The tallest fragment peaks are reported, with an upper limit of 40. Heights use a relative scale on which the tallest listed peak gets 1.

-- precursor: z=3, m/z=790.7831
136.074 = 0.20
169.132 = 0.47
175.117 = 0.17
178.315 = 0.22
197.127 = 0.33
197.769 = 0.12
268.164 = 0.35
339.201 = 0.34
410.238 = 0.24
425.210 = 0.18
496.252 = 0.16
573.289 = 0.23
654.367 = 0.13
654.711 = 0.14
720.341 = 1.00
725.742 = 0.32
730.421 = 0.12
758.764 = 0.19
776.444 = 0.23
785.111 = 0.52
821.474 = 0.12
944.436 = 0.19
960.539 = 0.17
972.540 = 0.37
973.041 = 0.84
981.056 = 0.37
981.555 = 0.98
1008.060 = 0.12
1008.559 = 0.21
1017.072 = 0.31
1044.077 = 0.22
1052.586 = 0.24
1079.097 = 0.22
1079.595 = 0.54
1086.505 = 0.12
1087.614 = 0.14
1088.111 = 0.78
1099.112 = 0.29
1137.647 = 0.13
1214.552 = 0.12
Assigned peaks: 175.117: y1, 730.421: y7, 776.444: y14^2, 981.056: y19^2, 1087.614: y22^2, 197.127: b2, 268.164: b3, 339.201: b4, 410.238: b5, 972.540: y19-17^2, 1008.060: y20-17^2, 1079.097: y22-17^2, 169.132: a2, 785.111: precursor-17^3, 973.041: y19-17^2 13C, 1008.559: y20-17^2 13C, 1079.595: y22-17^2 13C
Assignment: PVAAAPVAAARPSPIRDITNGVAR
Conf.: probable, 90%
Other candidates: none
Modified residues: none; Chemical formula: C103H176N34O30; Calculated mass: 2369.3292 Da; Mass error: -0.7 ppm; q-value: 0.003; Neutral mass: 2369.327 Da; Stretches of unproven order: P1-V2, P6-A10, R11-D17, I18-A23

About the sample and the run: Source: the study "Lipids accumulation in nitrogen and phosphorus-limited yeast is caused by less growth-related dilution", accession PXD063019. The study covers Yarrowia lipolytica and Rhodotorula toruloides. Experimental condition: strain: IFO0880; material: cells; method: label-free data-dependent acquisition, Orbitrap Fusion Lumos. The digesting enzyme was trypsin. Frag. method: HCD.